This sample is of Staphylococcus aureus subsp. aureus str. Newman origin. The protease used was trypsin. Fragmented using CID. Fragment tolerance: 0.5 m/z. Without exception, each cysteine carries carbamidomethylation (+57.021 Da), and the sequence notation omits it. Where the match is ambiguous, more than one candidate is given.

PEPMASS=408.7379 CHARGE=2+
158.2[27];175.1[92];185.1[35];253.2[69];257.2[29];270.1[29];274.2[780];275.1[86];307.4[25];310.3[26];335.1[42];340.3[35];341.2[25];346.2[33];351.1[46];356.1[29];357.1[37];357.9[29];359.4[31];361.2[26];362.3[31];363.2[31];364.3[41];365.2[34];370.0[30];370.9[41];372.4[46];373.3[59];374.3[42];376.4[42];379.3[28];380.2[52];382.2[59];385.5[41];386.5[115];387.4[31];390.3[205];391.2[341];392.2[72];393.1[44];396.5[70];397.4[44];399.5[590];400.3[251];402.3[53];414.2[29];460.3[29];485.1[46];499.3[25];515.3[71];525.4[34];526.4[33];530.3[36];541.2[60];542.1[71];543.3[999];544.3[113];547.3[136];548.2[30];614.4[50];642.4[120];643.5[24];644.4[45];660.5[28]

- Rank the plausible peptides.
  LRSGEVR, probability 95%

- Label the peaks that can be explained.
  543.3: b_5, 274.2: y_2, 399.5: precursor-H2O²⁺, 547.3: y_5, 642.4: b_6, 544.3: b_5 M+1, 175.1: y_1, 253.2: b_2-NH3, 525.4: b_5-H2O, 548.2: y_5 M+1, 414.2: b_4, 460.3: y_4, 257.2: y_2-NH3, 158.2: y_1-NH3, 643.5: b_6 M+1

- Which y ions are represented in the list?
  y1, y2, y4 and y5.

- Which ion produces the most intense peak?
  The ion at m/z 543.3 is b_5, corresponding to the first 5 residues (LRSGE), charge 1+.

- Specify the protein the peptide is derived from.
  Large ribosomal subunit protein uL2 (rplB, A6QJ89), residues 176 to 182.

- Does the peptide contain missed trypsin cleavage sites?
  Number missed: 1, directly after R2.